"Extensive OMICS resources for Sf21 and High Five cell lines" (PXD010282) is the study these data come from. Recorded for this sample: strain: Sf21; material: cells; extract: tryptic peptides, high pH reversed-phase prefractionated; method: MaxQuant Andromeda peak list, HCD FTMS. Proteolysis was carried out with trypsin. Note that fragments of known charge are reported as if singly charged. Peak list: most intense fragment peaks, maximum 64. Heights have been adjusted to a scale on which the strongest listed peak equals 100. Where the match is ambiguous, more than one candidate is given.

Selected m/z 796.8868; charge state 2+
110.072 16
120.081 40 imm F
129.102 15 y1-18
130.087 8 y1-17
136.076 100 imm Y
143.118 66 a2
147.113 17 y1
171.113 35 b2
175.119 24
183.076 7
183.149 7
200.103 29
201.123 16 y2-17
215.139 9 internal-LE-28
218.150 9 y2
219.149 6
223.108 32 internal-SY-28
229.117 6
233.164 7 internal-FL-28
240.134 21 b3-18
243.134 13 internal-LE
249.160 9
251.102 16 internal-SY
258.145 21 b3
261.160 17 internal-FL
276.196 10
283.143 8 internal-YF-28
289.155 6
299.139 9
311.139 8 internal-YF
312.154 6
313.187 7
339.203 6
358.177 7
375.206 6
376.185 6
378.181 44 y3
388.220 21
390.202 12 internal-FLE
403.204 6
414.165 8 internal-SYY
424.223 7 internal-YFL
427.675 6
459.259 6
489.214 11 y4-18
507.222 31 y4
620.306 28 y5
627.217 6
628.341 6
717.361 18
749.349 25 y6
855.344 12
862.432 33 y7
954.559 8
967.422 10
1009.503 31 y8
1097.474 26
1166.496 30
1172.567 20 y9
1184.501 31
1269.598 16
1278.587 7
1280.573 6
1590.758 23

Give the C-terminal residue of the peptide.
Lysine, written K.

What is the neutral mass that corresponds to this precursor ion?
That works out to 1591.759 Da: (m/z − 1.00728) × 2.

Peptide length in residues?
The peptide has 13 residues.

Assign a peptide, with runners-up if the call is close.
* GISYYFLEIEC[+57.0215]AK: 0.99